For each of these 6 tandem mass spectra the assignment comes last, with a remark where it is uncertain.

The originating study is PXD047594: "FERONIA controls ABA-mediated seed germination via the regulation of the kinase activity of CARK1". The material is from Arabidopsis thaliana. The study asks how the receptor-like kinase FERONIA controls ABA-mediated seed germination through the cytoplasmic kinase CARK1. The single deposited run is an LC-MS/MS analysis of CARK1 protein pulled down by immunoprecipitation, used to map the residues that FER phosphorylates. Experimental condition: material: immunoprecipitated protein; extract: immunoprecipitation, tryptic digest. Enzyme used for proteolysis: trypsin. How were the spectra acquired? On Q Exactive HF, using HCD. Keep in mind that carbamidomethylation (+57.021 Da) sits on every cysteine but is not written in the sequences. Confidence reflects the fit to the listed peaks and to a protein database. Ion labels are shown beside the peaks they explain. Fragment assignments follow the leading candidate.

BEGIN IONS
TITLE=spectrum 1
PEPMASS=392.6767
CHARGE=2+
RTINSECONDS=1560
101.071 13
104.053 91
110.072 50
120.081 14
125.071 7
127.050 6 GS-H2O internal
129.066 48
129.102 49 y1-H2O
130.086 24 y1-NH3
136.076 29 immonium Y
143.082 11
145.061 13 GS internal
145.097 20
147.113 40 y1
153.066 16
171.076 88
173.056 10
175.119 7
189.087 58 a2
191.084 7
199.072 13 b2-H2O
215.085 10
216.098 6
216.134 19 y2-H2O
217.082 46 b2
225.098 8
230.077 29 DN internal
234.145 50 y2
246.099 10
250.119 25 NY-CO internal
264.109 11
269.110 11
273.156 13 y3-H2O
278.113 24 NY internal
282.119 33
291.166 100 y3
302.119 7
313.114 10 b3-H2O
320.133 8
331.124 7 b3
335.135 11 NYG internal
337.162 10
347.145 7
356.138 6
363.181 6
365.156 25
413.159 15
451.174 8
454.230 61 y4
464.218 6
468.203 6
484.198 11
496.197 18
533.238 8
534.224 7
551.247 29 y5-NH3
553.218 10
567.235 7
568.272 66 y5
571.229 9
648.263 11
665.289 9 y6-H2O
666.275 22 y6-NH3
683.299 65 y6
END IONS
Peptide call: TDNYGSK
P(correct): 99%
Lower-ranked matches: n/a
Monoisotopic mass: 783.3399 Da
Precursor error: -1.3 ppm
Peptide ends: one end was not made by the enzyme
Stretches of unproven order: none

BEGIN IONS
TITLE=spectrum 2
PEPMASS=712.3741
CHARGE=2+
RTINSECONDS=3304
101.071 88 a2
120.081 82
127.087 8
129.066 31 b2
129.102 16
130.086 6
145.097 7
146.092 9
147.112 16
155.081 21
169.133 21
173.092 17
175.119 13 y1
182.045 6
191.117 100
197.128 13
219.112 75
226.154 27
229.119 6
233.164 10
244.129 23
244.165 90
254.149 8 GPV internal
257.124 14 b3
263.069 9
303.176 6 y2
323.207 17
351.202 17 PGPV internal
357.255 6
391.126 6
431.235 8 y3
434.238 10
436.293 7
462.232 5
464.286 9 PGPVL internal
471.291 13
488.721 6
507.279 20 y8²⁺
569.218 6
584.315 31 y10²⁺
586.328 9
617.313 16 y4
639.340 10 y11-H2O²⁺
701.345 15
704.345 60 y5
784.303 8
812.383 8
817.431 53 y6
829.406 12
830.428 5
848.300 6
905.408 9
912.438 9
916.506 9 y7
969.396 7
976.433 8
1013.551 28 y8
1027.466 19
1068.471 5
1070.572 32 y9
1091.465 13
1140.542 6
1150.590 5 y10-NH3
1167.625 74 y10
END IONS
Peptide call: GAQPGPVLSWQQR
P(correct): 75%
Lower-ranked matches: something unlisted 25%

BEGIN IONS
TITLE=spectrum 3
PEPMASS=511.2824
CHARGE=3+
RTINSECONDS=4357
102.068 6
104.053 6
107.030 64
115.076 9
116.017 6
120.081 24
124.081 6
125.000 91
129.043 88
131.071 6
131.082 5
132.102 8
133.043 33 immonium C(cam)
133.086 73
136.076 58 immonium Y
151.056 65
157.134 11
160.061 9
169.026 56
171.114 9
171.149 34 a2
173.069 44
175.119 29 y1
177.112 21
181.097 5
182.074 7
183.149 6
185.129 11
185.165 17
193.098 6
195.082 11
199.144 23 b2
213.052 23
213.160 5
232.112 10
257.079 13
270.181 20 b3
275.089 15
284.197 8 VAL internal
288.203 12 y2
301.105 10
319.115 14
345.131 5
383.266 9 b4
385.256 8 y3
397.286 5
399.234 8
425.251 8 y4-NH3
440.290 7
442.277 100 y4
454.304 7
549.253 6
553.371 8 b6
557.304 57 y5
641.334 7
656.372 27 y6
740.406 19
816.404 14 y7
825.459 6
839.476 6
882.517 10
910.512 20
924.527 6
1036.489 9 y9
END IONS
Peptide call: VVALLGYCVDGPLR
P(correct): 99%
Lower-ranked matches: n/a
Monoisotopic mass: 1530.8228 Da
Precursor error: +1.7 ppm
Peptide ends: one end was not made by the enzyme
Stretches of unproven order: none

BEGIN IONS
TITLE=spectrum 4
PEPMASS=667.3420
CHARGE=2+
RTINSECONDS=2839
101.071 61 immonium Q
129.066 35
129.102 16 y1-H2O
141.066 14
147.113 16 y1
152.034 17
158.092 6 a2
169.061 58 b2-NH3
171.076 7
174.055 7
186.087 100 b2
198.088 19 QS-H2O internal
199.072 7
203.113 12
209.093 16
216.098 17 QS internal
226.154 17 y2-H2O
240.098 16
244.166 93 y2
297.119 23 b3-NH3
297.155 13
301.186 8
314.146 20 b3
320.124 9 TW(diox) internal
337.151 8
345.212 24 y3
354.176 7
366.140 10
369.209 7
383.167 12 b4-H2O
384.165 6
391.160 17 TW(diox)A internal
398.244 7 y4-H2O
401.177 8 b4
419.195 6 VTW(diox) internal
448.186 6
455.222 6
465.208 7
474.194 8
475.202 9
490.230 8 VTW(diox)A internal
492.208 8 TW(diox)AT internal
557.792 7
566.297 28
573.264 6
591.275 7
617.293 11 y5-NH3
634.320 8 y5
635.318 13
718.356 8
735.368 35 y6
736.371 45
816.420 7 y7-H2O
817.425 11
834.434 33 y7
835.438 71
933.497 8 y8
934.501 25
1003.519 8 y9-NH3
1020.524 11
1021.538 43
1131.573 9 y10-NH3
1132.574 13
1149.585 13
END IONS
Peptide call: GQQSVVTW(diox)ATPK
P(correct): 90%
Lower-ranked matches: n/a
Monoisotopic mass: 1332.6674 Da
Precursor error: +1.5 ppm
Taxon: Arabidopsis thaliana
Stretches of unproven order: G1-Q2, W8-A9

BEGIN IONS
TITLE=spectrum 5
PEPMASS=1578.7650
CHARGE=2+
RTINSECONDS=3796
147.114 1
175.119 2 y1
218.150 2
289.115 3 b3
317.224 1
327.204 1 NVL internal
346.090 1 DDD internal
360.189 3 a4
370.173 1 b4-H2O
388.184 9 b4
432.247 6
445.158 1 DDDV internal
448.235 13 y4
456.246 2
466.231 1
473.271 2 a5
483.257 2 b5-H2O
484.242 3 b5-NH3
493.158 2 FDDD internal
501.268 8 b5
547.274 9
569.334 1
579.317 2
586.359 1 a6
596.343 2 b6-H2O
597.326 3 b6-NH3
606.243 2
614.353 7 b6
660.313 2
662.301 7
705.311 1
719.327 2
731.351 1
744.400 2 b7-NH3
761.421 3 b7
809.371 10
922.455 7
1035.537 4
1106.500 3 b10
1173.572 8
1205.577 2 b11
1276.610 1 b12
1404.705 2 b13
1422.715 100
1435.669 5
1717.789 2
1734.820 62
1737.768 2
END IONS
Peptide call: SSNVLLFDDDVAKIADFDLSNQAP(ox)DMAAR with an M+2 precursor
P(correct): 75%
Lower-ranked matches: SSNVLLFDDDVAKIADFDLSNQAPDM(ox)AAR with an M+2 precursor 15%
Taxon: Arabidopsis thaliana

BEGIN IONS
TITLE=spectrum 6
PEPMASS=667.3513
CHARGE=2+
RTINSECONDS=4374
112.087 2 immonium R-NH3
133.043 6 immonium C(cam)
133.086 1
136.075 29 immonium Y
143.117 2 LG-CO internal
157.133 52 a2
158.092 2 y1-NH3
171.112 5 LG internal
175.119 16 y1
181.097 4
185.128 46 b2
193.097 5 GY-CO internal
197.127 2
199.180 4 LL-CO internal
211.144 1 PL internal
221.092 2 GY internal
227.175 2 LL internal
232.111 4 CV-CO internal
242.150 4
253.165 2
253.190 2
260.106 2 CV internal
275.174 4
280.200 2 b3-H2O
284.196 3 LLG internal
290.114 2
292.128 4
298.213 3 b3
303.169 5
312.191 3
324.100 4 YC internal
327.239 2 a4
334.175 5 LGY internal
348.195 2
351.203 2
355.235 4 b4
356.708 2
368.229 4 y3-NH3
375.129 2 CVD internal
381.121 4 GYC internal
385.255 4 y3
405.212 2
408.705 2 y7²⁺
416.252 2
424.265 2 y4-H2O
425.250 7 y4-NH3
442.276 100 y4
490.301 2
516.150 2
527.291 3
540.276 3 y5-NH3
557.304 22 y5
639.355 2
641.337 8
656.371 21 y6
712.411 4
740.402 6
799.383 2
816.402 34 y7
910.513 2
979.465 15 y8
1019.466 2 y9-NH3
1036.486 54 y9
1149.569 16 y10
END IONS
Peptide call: ALLGYCVDGPLR
P(correct): 99%
Lower-ranked matches: n/a
Monoisotopic mass: 1332.6860 Da
Precursor error: +1.5 ppm
Peptide ends: one end was not made by the enzyme
Stretches of unproven order: A1-L2, P10-L11